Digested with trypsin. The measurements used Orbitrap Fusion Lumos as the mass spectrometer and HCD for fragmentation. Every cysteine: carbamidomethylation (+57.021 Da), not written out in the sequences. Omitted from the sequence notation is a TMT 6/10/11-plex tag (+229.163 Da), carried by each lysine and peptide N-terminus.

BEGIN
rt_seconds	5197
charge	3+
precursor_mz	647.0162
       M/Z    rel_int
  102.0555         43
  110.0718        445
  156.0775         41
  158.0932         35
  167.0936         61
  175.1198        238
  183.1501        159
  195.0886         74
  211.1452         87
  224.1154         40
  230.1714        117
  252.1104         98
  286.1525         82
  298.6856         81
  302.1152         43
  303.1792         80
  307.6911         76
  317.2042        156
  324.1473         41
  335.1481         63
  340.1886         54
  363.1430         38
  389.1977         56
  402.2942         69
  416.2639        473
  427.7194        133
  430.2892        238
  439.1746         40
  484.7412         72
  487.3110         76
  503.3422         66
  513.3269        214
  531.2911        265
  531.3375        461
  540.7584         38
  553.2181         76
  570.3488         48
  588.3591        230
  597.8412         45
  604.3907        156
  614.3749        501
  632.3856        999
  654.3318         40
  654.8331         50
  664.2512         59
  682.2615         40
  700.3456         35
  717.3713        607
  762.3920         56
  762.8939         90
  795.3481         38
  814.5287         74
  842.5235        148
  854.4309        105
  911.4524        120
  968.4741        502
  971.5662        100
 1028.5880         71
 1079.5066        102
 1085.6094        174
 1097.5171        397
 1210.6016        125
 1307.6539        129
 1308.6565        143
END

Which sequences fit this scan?
SLTTPLEGGHWDIQR, 0.99

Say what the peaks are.
| m/z | ion |
|---|---|
| 175.1198 | y1 |
| 303.1792 | y2 |
| 416.2639 | y3 |
| 531.2911 | y4 |
| 717.3713 | y5 |
| 854.4309 | y6 |
| 427.7194 | y6²⁺ |
| 911.4524 | y7 |
| 968.4741 | y8 |
| 484.7412 | y8²⁺ |
| 1097.5171 | y9 |
| 1210.6016 | y10 |
| 1307.6539 | y11 |
| 654.3318 | y11²⁺ |
| 317.2042 | b1 |
| 430.2892 | b2 |
| 531.3375 | b3 |
| 632.3856 | b4 |
| 842.5235 | b6 |
| 971.5662 | b7 |
| 1028.5880 | b8 |
| 1085.6094 | b9 |
| 762.3920 | b12²⁺ |
| 158.0932 | y1-NH3 |
| 286.1525 | y2-NH3 |
| 700.3456 | y5-NH3 |
| 1079.5066 | y9-H2O |
| 513.3269 | b3-H2O |
| 614.3749 | b4-H2O |
| 402.2942 | a2 |
| 503.3422 | a3 |
| 604.3907 | a4 |
| 814.5287 | a6 |
| 167.0936 | GH-CO internal |
| 183.1501 | PL-CO internal |
| 195.0886 | GH internal |
| 211.1452 | PL internal |
| 252.1104 | GGH internal |
| 302.1152 | WD internal |
| 324.1473 | HW internal |
| 340.1886 | PLE internal |
| 439.1746 | HWD internal |
| 102.0555 | imm(E) |
| 110.0718 | imm(H) |
| 230.1714 | cleaved tag |
| 654.8331 | y11²⁺ iso1 |
| 762.8939 | b12²⁺ iso1 |
| 1308.6565 | y11 iso1 |

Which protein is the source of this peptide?
Membrane dipeptidase (Dhaf_3100, B8G062), residues 23 to 37.

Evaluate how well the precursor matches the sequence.
The error is +5.4 ppm, given a calculated m/z of 647.0127.

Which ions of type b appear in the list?
b1, b2, b3, b4, b6, b7, b8, b9 and b12.

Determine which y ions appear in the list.
y1, y2, y3, y4, y5, y6, y7, y8, y9, y10 and y11.